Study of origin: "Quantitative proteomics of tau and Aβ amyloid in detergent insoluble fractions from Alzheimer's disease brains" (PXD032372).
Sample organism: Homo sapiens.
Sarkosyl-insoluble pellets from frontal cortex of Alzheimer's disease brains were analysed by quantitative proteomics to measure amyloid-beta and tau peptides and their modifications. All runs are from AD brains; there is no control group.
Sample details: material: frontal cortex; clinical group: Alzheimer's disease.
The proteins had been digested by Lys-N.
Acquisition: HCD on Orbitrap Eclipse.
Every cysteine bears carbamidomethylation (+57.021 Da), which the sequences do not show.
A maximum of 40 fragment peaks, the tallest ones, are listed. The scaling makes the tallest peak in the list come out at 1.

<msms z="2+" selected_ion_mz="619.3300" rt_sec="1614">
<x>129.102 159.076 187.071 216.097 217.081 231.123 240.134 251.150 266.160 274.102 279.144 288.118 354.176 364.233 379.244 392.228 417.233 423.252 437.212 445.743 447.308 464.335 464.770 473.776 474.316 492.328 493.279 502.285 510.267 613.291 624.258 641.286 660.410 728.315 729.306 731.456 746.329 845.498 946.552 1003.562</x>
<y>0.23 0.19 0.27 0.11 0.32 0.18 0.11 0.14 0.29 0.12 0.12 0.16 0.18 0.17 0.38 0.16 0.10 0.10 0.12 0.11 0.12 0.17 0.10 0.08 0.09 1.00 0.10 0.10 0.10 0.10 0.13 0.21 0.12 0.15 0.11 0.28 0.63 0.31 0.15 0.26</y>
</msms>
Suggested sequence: KHLIPAANTGES (99%)
Elemental formula: C53H88N16O18
Intensity explained: 77%
Backbone bonds with an ion: 7 of 11
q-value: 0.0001
Protein's organism: Homo sapiens
Precursor neutral mass: 1236.645 Da
Interpreted peaks: 746.33 y8, 266.16 b2, 379.24 b3, 492.33 b4, 731.46 b7, 845.50 b8, 423.25 b8 2+, 946.55 b9, 473.78 b9 2+, 1003.56 b10, 502.29 b10 2+, 217.08 y2-H2O, 274.10 y3-H2O, 728.32 y8-H2O, 729.31 y8-NH3, 474.32 b4-H2O, 464.77 b9-H2O 2+, 493.28 b10-H2O 2+, 464.34 a4, 159.08 TG internal, 187.07 GE internal, 216.10 NT internal, 240.13 PAA internal, 251.15 HL internal, 288.12 TGE internal, 354.18 PAAN internal, 364.23 HLI internal